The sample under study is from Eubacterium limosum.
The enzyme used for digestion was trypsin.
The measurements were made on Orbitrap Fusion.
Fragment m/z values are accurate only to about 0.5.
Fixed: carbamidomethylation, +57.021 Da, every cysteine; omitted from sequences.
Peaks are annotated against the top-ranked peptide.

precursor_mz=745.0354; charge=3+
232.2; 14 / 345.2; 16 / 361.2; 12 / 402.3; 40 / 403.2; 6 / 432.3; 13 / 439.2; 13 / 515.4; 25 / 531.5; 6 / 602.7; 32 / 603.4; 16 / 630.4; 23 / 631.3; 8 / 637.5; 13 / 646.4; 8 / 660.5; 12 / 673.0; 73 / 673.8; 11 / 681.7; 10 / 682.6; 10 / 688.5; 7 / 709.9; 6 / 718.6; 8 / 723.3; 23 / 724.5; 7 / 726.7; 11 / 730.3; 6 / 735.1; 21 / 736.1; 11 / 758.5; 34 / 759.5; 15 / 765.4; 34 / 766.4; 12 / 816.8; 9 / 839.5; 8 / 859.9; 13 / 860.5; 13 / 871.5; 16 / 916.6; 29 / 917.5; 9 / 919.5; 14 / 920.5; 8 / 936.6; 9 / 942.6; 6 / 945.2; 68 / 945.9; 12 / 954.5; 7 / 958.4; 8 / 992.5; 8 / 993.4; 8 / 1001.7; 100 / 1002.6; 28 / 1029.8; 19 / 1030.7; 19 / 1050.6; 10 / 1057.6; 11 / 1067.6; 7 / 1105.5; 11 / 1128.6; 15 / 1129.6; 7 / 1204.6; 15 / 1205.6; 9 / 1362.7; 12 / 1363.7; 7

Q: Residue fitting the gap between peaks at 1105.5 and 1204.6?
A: Peak-to-peak difference 99.1; matches valine (V), residue mass 99.1.

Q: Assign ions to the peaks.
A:
232.2 → y2
345.2 → y3
402.3 → y4
403.2 → y4 13C
515.4 → y5
602.7 → b11++
630.4 → y6
631.3 → y6 13C
637.5 → b12-H2O++
646.4 → b12++
673.0 → b13-H2O++
735.1 → y14++
758.5 → y7
759.5 → y7 13C
765.4 → b7
766.4 → b7 13C
816.8 → y15++
859.9 → b16++
871.5 → y8
916.6 → b17++
942.6 → y9
945.2 → b18++
992.5 → b19-H2O++
1001.7 → b19++
1067.6 → y20++
1105.5 → b10
1128.6 → y11
1129.6 → y11 13C
1204.6 → b11
1205.6 → b11 13C
1362.7 → b13
1363.7 → b13 13C

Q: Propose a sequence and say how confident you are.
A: VAGMNEYPENVSALQDLGIGR
Posterior probability: 0.99